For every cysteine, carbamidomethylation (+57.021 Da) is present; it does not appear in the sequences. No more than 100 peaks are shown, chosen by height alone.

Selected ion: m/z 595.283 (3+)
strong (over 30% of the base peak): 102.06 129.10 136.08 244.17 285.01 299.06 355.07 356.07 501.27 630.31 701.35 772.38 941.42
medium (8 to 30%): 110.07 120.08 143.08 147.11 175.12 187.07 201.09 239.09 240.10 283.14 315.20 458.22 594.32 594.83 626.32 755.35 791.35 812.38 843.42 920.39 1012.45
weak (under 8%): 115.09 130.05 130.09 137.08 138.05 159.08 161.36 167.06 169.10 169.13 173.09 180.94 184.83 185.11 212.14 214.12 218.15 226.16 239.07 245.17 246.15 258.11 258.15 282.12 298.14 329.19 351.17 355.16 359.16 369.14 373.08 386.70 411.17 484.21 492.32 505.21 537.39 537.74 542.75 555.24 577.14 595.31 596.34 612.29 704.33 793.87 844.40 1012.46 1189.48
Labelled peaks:
701.35 y7
244.17 y2
630.31 y6
941.42 b9
772.38 y8
102.06 immonium E
501.27 y5
129.10 y1-H2O
626.32 b6
187.07 int(EG)
812.38 b8
315.20 y3
147.11 y1
843.42 y9
755.35 b7
458.22 b4
201.09 int(AE)
240.10 int(AEG-H2O)
143.08 int(AA)
115.09 int(AA-CO)
1012.46 b10
298.14 int(EPA)
484.21 int(PAEGE)
258.11 int(AEG)
130.09 y1-NH3
169.10 int(PA)
226.16 y2-H2O
173.09 int(AE-CO)
351.17 y7(2+)
159.08 int(EG-CO)
555.24 int(PAEGEA)
612.29 y6-H2O
329.19 b3
386.70 y8(2+)
214.12 int(AAA)
355.16 int(PAEG)
245.17 y2 isotope
Best match: KAEEPAEGEAAAEGEAPK
Confidence: 99%
Modifications: none
Formula: C74H118N20O31
Calculated mass: 1782.8272 Da
Backbone bonds with an ion: 13 of 17
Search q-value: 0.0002
Source protein: DUF4201 domain-containing protein (Tb11.02.0210, Q386P9)
Residues: 336-353
Species: Trypanosoma brucei
Measured neutral mass: 1782.827 Da
Order not fixed by the main ion series: K1-E3, P5-A6, G14-E15

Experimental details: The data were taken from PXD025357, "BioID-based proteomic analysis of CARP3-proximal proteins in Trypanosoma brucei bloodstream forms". The sample derives from Trypanosoma brucei. Proteins were subjected to digestion with trypsin. Mass spectrometer used: Q Exactive. Fragments with a clear isotope pattern were recalculated as singly charged ions.